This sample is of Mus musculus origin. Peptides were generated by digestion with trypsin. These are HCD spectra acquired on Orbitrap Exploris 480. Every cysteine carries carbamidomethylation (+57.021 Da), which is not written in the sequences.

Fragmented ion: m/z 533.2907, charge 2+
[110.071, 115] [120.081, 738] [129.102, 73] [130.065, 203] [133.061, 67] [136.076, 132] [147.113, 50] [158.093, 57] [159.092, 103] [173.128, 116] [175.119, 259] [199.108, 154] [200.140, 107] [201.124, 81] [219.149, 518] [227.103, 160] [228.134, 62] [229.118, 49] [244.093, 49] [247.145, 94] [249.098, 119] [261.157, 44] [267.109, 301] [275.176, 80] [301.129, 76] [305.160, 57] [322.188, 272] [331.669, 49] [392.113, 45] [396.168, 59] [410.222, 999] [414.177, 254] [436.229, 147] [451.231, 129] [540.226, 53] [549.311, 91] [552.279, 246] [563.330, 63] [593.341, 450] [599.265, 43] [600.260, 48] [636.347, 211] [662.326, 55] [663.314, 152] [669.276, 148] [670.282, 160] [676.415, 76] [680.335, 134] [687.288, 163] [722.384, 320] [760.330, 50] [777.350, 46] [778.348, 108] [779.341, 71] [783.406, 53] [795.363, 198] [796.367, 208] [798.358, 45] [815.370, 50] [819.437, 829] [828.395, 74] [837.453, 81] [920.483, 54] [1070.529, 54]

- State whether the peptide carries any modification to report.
  None.

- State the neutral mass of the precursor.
  Result 1064.567 Da; calc: (m/z − 1.00728) × 2.

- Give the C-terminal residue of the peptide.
  R (arginine).

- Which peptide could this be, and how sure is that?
  FVPEGFTIR [strong, 95%]

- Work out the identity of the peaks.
  120.08	imm. F
158.09	y1-NH3
175.12	y1
199.11	internal-PE-CO
219.15	a2
227.10	internal-PE
247.15	b2
410.22	y7^2
593.34	y5
722.38	y6
819.44	y7
Likely co-fragmented peptide: EHFWSIDQTEFR (3+), giving b2 267.11, y2 322.19, b3 414.18, y3 451.23, y4 552.28, b4 600.26, y5 680.34, b5 687.29, y6 795.36